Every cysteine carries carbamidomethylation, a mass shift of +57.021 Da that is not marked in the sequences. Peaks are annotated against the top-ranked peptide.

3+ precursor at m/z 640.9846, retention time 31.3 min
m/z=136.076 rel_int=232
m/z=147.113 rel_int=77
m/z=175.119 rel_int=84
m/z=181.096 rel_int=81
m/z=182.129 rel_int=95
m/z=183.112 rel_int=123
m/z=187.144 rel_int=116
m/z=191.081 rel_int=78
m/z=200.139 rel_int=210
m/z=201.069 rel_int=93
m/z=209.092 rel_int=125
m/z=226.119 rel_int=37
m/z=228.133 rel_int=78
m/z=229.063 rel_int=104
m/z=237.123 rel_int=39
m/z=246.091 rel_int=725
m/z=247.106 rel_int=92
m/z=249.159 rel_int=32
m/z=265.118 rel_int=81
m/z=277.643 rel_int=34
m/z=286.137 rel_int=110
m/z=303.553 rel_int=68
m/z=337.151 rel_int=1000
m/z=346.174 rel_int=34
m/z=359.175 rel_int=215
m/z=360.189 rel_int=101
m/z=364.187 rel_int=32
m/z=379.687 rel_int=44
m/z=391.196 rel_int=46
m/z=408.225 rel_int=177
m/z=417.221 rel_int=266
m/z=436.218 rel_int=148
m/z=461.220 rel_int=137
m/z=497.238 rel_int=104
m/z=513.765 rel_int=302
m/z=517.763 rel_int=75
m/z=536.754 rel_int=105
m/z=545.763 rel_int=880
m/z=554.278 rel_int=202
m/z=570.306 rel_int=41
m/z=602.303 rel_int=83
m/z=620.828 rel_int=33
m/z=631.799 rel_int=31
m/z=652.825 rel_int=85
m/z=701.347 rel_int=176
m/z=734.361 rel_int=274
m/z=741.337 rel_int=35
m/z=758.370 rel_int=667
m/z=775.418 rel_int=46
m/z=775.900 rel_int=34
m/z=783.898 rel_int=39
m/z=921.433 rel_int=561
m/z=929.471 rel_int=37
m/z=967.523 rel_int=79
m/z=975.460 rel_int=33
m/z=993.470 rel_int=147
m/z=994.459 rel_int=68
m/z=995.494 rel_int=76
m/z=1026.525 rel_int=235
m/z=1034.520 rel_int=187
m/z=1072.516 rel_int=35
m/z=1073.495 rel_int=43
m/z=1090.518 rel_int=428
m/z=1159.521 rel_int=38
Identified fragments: {"b3-H2O": 337.151, "y9 2+": 545.763, "y9": 1090.518, "y9-CH4SO 2+": 513.765, "y12 2+": 734.361, "y9-CH4SO": 1026.525, "imm(Y)": 136.076, "b4-H2O": 436.218, "y8": 993.470, "b2-H2O": 209.092, "y9-H2O 2+": 536.754, "y8 2+": 497.238, "y11 2+": 652.825, "y10 2+": 602.303, "y1": 147.113, "internal QVY": 391.196, "y9-NH3": 1073.495, "y10-CH4SO 2+": 570.306, "y13 2+": 783.898, "y8-CH4SO": 929.471, "y9-H2O": 1072.516, "internal VYT-H2O": 346.174, "y11-CH4SO 2+": 620.828, "y8-H2O": 975.460, "internal VYT": 364.187}
Sequence: EPQVYTLPPSREEM[+15.9949]TK
Conf.: 35%
Alternatives: EPQVYTLPP[+15.9949]SREEMTK [5%]; something else [60%]
The doubt is over which residue is modified.

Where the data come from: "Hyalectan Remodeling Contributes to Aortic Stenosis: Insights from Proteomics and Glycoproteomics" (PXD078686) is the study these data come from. Species of origin: Homo sapiens. The sample: material: aortic valve leaflet; extract: 4 M guanidine hydrochloride extract (core matrisome), deglycosylated. Digestion protease: trypsin. Mass spectrometer: Q Exactive HF. Fragmentation method: HCD.